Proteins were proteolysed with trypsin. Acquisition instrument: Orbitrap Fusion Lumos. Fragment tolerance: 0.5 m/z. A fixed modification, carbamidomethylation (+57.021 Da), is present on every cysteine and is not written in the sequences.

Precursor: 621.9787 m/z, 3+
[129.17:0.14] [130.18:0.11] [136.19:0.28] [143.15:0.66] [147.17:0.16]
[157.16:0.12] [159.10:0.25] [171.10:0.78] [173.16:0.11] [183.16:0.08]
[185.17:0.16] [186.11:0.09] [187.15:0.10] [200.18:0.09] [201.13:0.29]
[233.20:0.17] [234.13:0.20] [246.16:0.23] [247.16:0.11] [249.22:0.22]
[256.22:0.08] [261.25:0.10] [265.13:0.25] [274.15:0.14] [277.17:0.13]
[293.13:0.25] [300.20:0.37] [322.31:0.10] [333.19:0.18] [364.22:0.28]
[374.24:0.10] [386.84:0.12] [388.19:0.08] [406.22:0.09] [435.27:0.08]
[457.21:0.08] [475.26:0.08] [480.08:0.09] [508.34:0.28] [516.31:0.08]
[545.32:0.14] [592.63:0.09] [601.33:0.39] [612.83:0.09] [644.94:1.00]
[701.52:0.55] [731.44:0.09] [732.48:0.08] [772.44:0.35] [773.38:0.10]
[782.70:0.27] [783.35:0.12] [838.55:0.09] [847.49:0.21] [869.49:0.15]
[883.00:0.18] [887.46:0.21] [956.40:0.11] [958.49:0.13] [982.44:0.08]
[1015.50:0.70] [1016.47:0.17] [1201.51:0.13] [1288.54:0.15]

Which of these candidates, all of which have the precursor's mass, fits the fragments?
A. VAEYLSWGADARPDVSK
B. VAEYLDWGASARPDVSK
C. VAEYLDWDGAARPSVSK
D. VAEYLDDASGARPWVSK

A, that is, VAEYLSWGADARPDVSK. Matching b and y ions: 21 for A, 14 for B, 11 for C and 13 for D.

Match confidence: near certain, 99%
Marked peaks:
y1: 147.17
y2: 234.13
y3: 333.19
y5: 545.32
y7: 772.44
y7(2+): 386.84
y8: 887.46
y9: 958.49
y10: 1015.50
y10(2+): 508.34
y11: 1201.51
y11(2+): 601.33
y12: 1288.54
y12(2+): 644.94
y14(2+): 783.35
y15(2+): 847.49
y16(2+): 883.00
b2: 171.10
b3: 300.20
y8-H2O: 869.49
y15-H2O(2+): 838.55
a2: 143.15
y8-H2O(2+) or a4: 435.27
y9(2+) or b9-H2O(2+): 480.08
y13(2+) or y6: 701.52
imm. Y: 136.19
imm. W: 159.10
y7 13C: 773.38
y10 13C: 1016.47